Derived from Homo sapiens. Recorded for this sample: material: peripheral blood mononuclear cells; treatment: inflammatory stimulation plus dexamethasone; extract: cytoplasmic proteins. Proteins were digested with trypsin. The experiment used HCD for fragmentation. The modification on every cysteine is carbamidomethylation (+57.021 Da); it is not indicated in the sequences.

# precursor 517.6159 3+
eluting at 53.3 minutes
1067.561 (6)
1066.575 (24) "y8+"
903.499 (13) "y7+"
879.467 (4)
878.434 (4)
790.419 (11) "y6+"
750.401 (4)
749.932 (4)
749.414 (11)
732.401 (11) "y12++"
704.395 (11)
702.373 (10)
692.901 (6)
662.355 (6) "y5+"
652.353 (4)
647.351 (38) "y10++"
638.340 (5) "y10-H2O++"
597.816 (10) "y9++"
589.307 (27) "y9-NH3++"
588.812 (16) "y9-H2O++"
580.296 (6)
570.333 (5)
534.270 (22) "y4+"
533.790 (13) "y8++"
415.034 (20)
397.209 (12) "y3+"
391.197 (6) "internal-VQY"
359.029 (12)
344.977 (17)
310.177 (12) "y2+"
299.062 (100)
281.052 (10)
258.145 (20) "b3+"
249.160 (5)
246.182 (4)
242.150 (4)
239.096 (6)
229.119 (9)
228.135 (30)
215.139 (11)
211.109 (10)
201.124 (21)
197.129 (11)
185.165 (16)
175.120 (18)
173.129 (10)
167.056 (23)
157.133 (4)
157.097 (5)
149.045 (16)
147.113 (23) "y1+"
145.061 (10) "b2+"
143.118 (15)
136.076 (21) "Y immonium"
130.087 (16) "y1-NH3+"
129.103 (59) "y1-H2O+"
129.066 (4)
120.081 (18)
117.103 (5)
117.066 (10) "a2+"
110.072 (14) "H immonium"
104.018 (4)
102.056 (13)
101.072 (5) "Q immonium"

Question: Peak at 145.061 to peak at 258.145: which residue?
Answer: The spacing comes out at 113.084. That corresponds to leucine or isoleucine (L/I), residue mass 113.084.

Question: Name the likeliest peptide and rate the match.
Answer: SGIVQYLQKHSYK (firm, 99%)

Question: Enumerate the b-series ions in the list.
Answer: b2 and b3.

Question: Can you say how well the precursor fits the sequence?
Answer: Taking 517.6157 as the calculated m/z, the error equals +0.4 ppm.

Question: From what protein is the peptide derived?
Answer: Endoplasmic reticulum aminopeptidase 1 (ERAP1, Q9NZ08), residues 459 to 471.

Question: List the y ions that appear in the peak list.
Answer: y1, y2, y3, y4, y5, y6, y7, y8, y9, y10 and y12.